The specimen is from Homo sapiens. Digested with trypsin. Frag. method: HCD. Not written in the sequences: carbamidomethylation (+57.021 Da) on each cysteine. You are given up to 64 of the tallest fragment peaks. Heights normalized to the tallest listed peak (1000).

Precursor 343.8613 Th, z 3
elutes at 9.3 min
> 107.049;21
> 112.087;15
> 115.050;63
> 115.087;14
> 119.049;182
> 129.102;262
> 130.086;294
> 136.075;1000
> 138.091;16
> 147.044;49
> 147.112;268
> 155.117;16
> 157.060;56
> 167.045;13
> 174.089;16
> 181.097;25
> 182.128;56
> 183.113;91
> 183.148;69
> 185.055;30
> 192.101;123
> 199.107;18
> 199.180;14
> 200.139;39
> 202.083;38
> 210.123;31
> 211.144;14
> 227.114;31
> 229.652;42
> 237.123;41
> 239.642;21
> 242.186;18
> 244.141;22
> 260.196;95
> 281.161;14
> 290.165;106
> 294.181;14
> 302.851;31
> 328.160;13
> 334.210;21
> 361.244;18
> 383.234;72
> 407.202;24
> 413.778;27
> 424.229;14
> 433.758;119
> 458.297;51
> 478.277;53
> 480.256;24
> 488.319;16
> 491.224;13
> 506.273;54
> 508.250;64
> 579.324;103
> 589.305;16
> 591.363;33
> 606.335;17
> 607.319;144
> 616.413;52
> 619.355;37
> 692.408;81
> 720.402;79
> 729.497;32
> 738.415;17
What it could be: {"YTSRYVLK": "high, 98%"}
Precursor error: -3.3 ppm
Matched intensity: 54%
Cleavages seen: 5 of 7
Protein's organism: Homo sapiens
Precursor neutral mass: 1028.562 Da
Residues whose order the peaks leave open: S3-R4, Y5-V6
Explained peaks:
y(1) 147.112
y(2) 260.196
y(6)^2+ 383.234
y(7)^2+ 433.758
b(4) 508.250
y(1)-H2O 129.102
y(1)-NH3 130.086
y(2)-H2O 242.186
b(4)-NH3 491.224
a(2) 237.123
a(4) 480.256
internal-SR 244.141
internal-SRY 407.202
internal-SRYV 506.273
immonium R-NH3 112.087
immonium Y 136.075